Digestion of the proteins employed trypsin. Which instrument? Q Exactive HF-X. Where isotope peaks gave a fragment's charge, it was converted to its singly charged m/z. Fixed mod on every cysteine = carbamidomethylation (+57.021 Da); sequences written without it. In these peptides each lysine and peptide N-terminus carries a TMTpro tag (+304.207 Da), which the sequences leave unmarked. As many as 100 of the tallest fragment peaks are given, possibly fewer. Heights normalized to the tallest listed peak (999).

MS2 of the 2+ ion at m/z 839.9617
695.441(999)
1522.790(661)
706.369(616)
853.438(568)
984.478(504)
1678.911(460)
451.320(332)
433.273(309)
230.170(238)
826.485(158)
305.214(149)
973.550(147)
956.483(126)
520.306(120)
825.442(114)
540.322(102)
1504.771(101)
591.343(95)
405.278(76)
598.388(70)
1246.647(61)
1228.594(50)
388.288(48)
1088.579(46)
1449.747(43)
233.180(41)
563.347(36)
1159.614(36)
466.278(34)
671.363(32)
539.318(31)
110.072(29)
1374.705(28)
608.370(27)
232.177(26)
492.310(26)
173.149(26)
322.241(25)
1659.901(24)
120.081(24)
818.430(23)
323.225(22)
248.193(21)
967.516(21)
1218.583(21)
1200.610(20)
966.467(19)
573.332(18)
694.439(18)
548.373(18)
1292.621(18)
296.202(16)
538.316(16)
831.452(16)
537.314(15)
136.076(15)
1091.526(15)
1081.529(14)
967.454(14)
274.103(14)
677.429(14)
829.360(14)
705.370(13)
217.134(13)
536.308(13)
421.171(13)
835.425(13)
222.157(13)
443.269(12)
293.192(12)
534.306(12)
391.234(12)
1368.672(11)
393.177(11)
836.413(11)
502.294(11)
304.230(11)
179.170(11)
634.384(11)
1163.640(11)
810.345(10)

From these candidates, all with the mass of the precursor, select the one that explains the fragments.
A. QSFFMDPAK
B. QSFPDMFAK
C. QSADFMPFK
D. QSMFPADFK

C, namely QSADFMPFK. Count the b and y ions that match: 6 for A, 6 for B, 16 for C and 8 for D.

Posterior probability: 0.99
Ions assigned: 120.081 [F immonium], 274.103 [internal SAD], 305.214 [whole tag], 405.278 [a1], 421.171 [internal SADF], 433.273 [b1], 451.320 [y1], 492.310 [a2], 502.294 [b2-H2O], 520.306 [b2], 563.347 [a3], 573.332 [b3-H2O], 591.343 [b3], 598.388 [y2], 677.429 [y3-H2O], 695.441 [y3], 706.369 [b4], 825.442 [a5], 826.485 [y4], 831.452 [precursor-NH3++], 835.425 [b5-H2O], 836.413 [b5-NH3], 853.438 [b5], 956.483 [a6], 966.467 [b6-H2O], 967.454 [b6-NH3], 973.550 [y5], 984.478 [b6], 1081.529 [b7], 1088.579 [y6], 1159.614 [y7], 1200.610 [a8], 1228.594 [b8], 1246.647 [y8], 1678.911 [precursor]